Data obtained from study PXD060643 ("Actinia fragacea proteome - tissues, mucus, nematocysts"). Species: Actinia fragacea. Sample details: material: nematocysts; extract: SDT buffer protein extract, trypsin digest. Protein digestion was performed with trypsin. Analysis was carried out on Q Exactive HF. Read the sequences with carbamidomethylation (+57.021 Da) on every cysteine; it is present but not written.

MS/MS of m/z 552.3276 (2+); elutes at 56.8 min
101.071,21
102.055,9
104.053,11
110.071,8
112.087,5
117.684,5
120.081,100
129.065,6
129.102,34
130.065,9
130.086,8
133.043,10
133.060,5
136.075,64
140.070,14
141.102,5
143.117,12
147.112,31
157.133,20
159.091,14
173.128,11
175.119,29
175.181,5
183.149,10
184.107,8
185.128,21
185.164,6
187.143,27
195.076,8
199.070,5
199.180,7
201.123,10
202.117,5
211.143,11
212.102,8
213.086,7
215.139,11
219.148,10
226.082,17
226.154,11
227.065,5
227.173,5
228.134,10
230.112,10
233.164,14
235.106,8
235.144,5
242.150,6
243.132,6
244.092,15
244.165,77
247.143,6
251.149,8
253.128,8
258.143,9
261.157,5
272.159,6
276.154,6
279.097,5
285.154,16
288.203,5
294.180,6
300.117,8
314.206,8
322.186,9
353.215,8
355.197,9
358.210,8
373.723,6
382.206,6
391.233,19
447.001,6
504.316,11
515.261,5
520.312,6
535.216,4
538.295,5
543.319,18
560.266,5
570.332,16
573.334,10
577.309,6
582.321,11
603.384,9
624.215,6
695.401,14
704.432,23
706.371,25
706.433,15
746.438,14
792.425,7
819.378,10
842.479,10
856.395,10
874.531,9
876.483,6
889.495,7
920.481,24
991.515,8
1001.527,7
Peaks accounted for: Imm-F = 120.081, y2 = 244.165, y1-H2O = 129.102, y1 = 147.112, y6 = 704.432, a1 = 101.071, y3 = 391.233, prec-H2O^2 = 543.319, b7-H2O = 695.401, y2-H2O = 226.154, y4 = 504.316, b6-H2O = 582.321, b8-H2O = 842.479, b2 = 230.112, y8 = 874.531, y5 = 603.384, b2-H2O = 212.102, y1-NH3 = 130.086, internal LTV = 314.206, internal LFP = 358.210, b2-NH3 = 213.086, b4-H2O = 382.206, internal TGL = 272.159, a2 = 202.117
Candidate sequences:
1. QTGLTVLFPK	high
Theoretical neutral mass: 1102.6386 Da | Error: +1.8 ppm | Share of listed intensity explained: 37% | Cleavages seen: 7 of 9 | From protein: Uncharacterized protein LOC116294117 (LOC116294117, A0A6P8HXW1) | Order not shown by the fragments: Q1-T2, G3-L4